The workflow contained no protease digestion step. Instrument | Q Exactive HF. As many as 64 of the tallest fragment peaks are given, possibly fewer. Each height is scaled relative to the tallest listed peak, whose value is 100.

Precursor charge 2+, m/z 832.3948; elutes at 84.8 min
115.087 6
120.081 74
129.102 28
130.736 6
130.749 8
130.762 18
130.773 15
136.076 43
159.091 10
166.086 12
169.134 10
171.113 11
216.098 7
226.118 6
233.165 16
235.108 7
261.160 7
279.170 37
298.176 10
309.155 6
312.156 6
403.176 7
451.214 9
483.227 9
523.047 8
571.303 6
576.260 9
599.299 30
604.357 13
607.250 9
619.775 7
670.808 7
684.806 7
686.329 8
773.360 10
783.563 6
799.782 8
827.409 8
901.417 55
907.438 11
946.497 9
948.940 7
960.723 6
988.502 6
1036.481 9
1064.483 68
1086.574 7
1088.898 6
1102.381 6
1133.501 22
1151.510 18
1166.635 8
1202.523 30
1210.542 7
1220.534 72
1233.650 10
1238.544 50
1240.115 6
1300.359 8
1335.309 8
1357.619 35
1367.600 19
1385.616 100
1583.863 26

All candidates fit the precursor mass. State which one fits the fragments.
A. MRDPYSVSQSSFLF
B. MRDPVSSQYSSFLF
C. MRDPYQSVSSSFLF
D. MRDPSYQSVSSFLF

MRDPVSSQYSSFLF, candidate B. Tally of matched b and y ions: 9 for A, 14 for B, 9 for C and 9 for D.

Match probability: 99%
Ions assigned:
120.081  imm(F)
136.076  imm(Y)
166.086  y1
216.098  int SQ
235.108  int SF
261.160  y2-H2O
279.170  y2
312.156  int DPV
403.176  b3
451.214  b8++
571.303  a5
576.260  b10++
599.299  b5
619.775  b11++
686.329  b6
773.360  b7
901.417  b8
1036.481  a9
1064.483  b9
1133.501  b10-H2O
1151.510  b10
1220.534  b11-H2O
1238.544  b11
1357.619  a12
1367.600  b12-H2O
1385.616  b12